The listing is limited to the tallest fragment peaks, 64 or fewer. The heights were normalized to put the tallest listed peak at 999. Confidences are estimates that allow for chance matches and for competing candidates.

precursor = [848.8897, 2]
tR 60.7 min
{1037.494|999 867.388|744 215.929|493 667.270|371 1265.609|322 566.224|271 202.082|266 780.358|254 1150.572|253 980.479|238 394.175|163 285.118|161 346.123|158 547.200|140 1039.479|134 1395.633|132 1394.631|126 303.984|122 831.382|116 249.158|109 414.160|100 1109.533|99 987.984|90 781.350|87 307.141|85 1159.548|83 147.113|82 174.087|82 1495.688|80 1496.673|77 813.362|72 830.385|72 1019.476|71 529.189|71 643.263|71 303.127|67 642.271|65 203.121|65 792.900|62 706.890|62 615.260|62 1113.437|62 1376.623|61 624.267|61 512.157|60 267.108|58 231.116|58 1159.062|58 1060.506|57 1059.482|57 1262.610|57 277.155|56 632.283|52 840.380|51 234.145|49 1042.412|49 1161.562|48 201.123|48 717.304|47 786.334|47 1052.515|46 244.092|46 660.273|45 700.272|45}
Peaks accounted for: 147.113: y1 +K, 307.141: y2 +C[Carbamidomethyl], 394.175: y3 +S, 566.224: y5 +GD, 667.270: y6 +T, 780.358: y7 +L, 867.388: y8 +S, 980.479: y9 +L, 1037.494: y10 +G, 1150.572: y11 +L, 1265.609: y12 +D, 1394.631: y13 +E, 1495.688: y14 +T, 202.082: b2 +NS, 303.127: b3 +T, 547.200: b5 +ED, 660.273: b6 +L, 717.304: b7 +G, 830.385: b8 +L, 1019.476: y10-H2O, 1376.623: y13-H2O, 285.118: b3-H2O, 414.160: b4-H2O, 529.189: b5-H2O, 642.271: b6-H2O, 643.263: b6-NH3, 700.272: b7-NH3, 813.362: b8-NH3, 174.087: a2, 840.380: p-NH3 2+, 201.123: int LS, 346.123: int TED, 1395.633: y13 isotope
Interpretation: NSTEDLGLSLTGDSC[Carbamidomethyl]K, probability 0.99
Mods: carbamidomethylation on C15; Molecular formula: C67H113N19O30S; Theoretical neutral mass: 1695.7621 Da; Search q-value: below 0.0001; Protein match: TP53-binding protein 1 (TP53BP1, E1BDS6); Species: Bos taurus; Neutral mass: 1695.765 Da; Stretches of unproven order: N1-S2, G12-D13

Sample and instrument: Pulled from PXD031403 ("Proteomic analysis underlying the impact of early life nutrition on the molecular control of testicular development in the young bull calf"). The specimen is from Bos taurus. Sample conditions: material: testes parenchyma. The protein sample was treated with trypsin for digestion. Measured on Q Exactive (HCD).